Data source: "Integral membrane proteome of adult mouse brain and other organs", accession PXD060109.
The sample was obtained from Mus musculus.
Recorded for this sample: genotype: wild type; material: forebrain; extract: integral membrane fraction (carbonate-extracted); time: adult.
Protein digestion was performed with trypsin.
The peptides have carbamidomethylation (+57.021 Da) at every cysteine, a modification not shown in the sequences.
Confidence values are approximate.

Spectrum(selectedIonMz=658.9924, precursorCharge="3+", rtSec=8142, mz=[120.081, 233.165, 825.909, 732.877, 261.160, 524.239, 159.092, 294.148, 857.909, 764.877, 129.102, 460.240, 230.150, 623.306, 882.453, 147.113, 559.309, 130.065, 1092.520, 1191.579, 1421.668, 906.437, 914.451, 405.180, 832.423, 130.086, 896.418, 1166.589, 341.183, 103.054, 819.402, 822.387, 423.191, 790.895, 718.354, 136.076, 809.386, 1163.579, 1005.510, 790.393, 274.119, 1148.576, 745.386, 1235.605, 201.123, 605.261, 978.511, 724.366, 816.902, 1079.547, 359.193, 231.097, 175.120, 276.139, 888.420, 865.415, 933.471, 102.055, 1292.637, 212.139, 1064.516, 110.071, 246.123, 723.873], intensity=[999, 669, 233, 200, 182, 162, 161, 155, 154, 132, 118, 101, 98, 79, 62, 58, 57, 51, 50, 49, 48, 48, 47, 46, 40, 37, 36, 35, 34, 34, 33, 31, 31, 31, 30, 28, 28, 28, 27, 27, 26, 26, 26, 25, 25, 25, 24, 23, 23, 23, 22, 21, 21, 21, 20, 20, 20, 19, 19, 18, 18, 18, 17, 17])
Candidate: FLADFRDLTSWVTEM(+15.99)K (near certain)
PTMs: oxidation on M15
Bond coverage: 13 of 15
From protein: Spectrin alpha chain, non-erythrocytic 1 (Sptan1, P16546)
Protein's organism: Mus musculus
Measured neutral mass: 1973.955 Da
Peak annotations: imm F 120.08, a2 233.17, y14-CH4SO++ 825.91, y12-CH4SO++ 732.88, b2 261.16, y4 524.24, imm W 159.09, y2 294.15, y14++ 857.91, y12++ 764.88, y1-H2O 129.10, y4-CH4SO 460.24, y2-CH4SO 230.15, y5 623.31, y15-CH4SO++ 882.45, y1 147.11, y5-CH4SO 559.31, y15++ 914.45, y3-H2O 405.18, y7-CH4SO 832.42, y1-NH3 130.09, y7 896.42, b10 1166.59, y13++ 822.39, y3 423.19, y13-CH4SO++ iso1 790.90, y6 809.39, y13-CH4SO++ 790.39, SW internal 274.12, b10-H2O 1148.58, y6-CH4SO 745.39, VT internal 201.12, b8 978.51, b9 1079.55, y3-CH4SO 359.19, TE internal 231.10, y2-H2O 276.14, b7 865.42, y8-CH4SO 933.47, imm E 102.06, SW-CO internal 246.12